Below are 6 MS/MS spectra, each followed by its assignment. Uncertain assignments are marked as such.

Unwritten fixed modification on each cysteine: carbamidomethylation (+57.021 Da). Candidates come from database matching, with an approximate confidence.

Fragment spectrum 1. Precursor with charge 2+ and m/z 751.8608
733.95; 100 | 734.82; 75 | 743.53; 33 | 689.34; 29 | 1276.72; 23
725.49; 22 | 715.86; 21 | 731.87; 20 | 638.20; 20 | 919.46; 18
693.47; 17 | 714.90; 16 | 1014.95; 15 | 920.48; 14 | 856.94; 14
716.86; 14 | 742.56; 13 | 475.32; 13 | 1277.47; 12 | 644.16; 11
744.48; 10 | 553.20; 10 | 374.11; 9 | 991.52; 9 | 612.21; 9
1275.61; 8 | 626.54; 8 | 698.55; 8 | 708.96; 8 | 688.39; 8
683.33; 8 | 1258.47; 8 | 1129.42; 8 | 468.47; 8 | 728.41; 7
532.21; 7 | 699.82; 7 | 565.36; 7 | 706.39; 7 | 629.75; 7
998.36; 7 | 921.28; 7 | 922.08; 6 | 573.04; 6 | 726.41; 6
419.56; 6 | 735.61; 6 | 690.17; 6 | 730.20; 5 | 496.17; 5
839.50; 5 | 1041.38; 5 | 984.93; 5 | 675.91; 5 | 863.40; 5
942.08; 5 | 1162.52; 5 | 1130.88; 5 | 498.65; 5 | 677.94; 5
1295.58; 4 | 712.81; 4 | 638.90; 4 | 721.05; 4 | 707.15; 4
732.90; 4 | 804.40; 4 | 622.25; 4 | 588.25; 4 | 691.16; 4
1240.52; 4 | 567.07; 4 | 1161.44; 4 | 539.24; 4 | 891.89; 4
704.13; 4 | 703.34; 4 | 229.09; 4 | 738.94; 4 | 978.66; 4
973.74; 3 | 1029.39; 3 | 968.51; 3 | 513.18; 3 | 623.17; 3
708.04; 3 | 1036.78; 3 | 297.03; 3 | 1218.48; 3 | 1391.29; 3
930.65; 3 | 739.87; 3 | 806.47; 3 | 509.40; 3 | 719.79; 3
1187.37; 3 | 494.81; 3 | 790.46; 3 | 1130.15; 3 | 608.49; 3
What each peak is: 374.11 y(4), 475.32 y(5), 588.25 y(6), 919.46 y(9), 553.20 y(11) 2+, 1161.44 y(12), 1218.48 y(13), 1275.61 y(14), 638.20 y(14) 2+, 513.18 b(6), 1129.42 b(12), 693.47 y(15)-H2O 2+, 496.17 b(6)-NH3, 1240.52 b(14)-NH3
Candidate: VQGGGNAGNCLTGAAR
Confidence in the match: very strong, 99%
PTMs: only the fixed ones; Precursor mass error: +1.0 ppm; Bond coverage: 9 of 15; Order not fixed by the main ion series: V1-Q2, G8-C10, G13-R16

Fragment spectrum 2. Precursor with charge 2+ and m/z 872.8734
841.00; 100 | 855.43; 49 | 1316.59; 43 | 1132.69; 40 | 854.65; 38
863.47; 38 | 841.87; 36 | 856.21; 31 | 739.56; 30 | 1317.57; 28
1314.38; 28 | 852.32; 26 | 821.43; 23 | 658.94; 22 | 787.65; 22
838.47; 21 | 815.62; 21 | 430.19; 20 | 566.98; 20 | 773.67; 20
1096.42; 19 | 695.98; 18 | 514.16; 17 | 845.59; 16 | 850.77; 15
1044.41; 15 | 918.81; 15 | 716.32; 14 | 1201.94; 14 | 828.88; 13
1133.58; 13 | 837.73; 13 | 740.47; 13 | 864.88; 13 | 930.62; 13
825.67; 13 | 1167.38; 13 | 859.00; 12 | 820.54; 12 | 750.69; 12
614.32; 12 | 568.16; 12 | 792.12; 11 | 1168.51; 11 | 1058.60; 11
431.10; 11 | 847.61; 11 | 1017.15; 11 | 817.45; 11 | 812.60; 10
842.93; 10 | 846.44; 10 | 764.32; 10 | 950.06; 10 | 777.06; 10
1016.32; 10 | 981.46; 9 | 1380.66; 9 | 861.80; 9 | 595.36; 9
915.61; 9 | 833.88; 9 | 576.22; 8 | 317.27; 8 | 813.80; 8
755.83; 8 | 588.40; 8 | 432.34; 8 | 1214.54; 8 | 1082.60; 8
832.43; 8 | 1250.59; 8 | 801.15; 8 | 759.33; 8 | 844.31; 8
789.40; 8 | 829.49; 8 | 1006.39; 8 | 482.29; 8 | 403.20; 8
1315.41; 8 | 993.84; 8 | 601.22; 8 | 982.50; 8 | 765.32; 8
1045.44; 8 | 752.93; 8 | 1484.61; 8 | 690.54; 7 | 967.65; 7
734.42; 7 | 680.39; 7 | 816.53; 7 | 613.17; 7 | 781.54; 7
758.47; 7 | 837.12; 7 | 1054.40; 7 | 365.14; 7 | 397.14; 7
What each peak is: 365.14 y(3), 595.36 y(5), 852.32 y(7), 981.46 y(8), 1096.42 y(9), 1167.38 y(10), 1314.38 y(11), 1484.61 y(13), 764.32 b(7), 1380.66 b(12), 482.29 y(8)-H2O 2+, 403.20 a(4), 863.47 prec-H2O 2+, 1168.51 y(10) isotope, 1315.41 y(11) isotope
Candidate: YPGIFADEQEDDAM[Oxidation]K
Confidence in the match: strong, 90%
PTMs: oxidation on M14; Precursor mass error: +1.4 ppm; Bond coverage: 8 of 14; Order not fixed by the main ion series: Y1-P2, G3-I4, Q9-E10, A13-K15

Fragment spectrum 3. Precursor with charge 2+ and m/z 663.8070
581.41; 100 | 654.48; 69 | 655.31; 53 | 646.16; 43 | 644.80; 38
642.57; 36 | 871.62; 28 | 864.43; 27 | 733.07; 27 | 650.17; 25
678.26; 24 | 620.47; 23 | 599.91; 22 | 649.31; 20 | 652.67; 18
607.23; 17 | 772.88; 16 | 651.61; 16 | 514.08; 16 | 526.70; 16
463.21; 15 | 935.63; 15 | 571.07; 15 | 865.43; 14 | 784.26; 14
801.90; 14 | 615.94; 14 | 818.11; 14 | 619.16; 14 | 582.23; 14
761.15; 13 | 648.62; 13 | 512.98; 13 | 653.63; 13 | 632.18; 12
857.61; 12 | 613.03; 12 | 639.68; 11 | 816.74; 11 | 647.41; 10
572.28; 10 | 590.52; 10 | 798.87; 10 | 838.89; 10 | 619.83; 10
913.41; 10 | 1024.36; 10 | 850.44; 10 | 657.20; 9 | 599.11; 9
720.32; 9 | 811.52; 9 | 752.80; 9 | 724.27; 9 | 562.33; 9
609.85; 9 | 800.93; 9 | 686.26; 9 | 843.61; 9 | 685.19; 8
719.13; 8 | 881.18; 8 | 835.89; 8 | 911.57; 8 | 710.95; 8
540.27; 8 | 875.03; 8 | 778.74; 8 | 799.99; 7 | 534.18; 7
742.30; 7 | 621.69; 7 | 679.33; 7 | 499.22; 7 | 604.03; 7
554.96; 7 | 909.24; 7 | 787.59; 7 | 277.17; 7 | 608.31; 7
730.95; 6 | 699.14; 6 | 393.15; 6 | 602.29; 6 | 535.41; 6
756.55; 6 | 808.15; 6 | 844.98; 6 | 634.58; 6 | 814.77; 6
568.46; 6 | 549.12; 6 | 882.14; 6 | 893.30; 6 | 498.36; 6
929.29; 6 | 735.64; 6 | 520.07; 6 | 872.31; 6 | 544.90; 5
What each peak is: 607.23 y(6), 678.26 y(7), 649.31 b(5), 720.32 b(6), 463.21 y(4) or b(4), 864.43 y(8) or b(8), 654.48 prec-H2O 2+, 608.31 y(6) isotope, 679.33 y(7) isotope
Candidate: DYLAWASGNSSR
Confidence in the match: strong, 90%
PTMs: none; Precursor mass error: -0.4 ppm; Bond coverage: 2 of 11; Order not fixed by the main ion series: D1-W5, S7-R12

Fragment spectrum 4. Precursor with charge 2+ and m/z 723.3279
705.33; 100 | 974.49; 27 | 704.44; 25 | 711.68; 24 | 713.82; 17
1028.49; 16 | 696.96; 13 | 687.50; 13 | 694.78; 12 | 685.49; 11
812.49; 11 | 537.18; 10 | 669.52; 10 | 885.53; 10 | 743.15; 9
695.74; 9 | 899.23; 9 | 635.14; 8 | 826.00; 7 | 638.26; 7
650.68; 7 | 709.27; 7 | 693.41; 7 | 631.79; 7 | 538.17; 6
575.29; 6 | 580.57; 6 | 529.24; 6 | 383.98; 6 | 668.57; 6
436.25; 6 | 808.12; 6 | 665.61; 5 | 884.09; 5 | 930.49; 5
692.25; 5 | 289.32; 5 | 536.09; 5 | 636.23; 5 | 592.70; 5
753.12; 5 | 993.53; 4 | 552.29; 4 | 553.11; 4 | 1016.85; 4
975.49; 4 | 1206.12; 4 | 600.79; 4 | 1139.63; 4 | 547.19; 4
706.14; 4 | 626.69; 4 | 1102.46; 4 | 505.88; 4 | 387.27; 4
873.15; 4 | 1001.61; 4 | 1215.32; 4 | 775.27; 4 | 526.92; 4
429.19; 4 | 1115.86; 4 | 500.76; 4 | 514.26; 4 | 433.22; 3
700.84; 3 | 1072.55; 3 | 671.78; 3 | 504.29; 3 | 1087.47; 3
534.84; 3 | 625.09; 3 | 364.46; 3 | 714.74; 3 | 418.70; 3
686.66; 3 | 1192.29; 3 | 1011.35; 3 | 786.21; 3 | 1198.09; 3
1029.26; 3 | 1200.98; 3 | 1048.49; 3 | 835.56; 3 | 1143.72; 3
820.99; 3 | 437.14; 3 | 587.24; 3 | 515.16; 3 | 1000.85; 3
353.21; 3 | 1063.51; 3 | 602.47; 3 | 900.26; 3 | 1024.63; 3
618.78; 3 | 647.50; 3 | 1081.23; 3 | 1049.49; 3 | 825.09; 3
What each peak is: 436.25 y(3), 537.18 y(4), 638.26 y(5), 812.49 y(7), 899.23 y(8), 1028.49 y(9), 547.19 b(6), 529.24 b(6)-H2O, 900.26 y(8) isotope
Candidate: SASTAESSSTTFNR
Confidence in the match: strong, 90%
PTMs: none; Precursor mass error: -1.2 ppm; Bond coverage: 6 of 13; Order not fixed by the main ion series: S1-A5, F12-R14

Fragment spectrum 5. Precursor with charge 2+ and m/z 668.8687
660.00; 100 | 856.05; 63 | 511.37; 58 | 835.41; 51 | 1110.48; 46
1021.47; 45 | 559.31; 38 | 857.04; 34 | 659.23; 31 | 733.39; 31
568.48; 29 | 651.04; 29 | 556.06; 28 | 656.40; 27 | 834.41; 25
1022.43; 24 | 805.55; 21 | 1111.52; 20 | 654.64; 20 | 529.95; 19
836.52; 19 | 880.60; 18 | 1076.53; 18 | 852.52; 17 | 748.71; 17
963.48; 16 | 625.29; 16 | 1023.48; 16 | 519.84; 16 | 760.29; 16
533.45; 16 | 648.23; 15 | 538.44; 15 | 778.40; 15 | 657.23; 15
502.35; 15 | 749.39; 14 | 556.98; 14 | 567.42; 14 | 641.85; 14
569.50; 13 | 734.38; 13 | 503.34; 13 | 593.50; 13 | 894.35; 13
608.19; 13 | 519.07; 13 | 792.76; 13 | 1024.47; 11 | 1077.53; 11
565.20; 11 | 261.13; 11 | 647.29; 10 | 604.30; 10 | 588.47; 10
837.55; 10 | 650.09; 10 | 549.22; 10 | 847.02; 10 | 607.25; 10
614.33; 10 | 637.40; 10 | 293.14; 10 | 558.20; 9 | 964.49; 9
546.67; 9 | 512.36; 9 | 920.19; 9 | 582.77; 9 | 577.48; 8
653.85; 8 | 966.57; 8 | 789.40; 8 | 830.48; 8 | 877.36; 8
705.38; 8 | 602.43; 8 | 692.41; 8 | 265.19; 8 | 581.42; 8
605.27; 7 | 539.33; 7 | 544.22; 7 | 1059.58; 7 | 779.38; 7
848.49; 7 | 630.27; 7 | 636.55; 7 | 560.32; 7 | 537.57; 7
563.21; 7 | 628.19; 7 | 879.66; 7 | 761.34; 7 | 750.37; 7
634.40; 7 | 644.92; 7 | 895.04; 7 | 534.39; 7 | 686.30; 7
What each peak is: 559.31 y(5), 835.41 y(7), 966.57 y(8), 1110.48 y(10), 778.40 b(7), 647.29 b(6)-H2O, 760.29 b(7)-H2O, 502.35 y(4) or b(5), 660.00 prec-H2O 2+, 560.32 y(5) isotope, 761.34 b(7)-H2O isotope, 779.38 b(7) isotope, 836.52 y(7) isotope, 1111.52 y(10) isotope
Candidate: LLSGMYLGDIVR
Confidence in the match: moderate, 80%
Close rivals: LISGMYLGDIVR (very weak, 20%)

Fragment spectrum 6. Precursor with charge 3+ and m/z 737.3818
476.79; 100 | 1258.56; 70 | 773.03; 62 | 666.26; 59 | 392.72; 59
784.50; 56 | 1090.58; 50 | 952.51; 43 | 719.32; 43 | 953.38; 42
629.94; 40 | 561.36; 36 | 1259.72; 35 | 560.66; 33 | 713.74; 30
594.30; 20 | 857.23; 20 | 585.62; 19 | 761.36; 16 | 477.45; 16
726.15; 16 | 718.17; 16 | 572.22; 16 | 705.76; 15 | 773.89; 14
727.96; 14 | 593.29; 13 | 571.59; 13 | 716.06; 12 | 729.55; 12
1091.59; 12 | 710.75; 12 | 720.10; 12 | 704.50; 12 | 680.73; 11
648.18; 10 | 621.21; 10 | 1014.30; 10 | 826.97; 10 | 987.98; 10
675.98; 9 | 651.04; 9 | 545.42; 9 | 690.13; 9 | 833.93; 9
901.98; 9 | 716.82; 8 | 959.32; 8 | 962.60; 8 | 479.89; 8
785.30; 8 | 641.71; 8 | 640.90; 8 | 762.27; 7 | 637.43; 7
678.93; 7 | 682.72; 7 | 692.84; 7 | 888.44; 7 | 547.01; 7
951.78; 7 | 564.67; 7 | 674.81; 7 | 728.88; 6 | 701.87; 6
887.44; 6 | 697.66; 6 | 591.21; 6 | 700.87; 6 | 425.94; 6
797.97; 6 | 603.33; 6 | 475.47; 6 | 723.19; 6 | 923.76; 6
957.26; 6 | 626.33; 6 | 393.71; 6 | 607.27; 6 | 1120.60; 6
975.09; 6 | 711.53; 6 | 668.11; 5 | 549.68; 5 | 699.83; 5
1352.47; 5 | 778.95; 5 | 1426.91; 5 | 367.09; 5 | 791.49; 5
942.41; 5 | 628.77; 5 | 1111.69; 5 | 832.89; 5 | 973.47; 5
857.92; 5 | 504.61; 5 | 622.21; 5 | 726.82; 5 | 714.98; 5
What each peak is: 545.42 y(5), 784.50 y(8), 392.72 y(8) 2+, 952.51 y(10), 476.79 y(10) 2+, 1120.60 y(12), 560.66 y(12) 2+, 675.98 y(14) 2+, 773.03 y(16) 2+, 857.23 y(18) 2+, 666.26 b(7), 1090.58 b(11), 594.30 b(12) 2+, 1258.56 b(13), 629.94 b(13) 2+, 1426.91 b(15), 713.74 b(15) 2+, 797.97 b(17) 2+, 1091.59 b(11) isotope, 1259.72 b(13) isotope
Candidate: EVAPTPAPPTEPAPAPAAPTAEK
Confidence in the match: strong, 90%
PTMs: none; Precursor mass error: -1.4 ppm; Bond coverage: 9 of 22; Order not fixed by the main ion series: E1-T5, P6-A7, T10-E11, P14-A15, P16-A17, P19-K23

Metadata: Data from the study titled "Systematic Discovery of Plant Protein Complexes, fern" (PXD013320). The specimen is from Ceratopteris richardii. The protease here was trypsin. Recorded on Orbitrap Fusion. Fragments were measured at unit resolution, so match them within 0.5 m/z.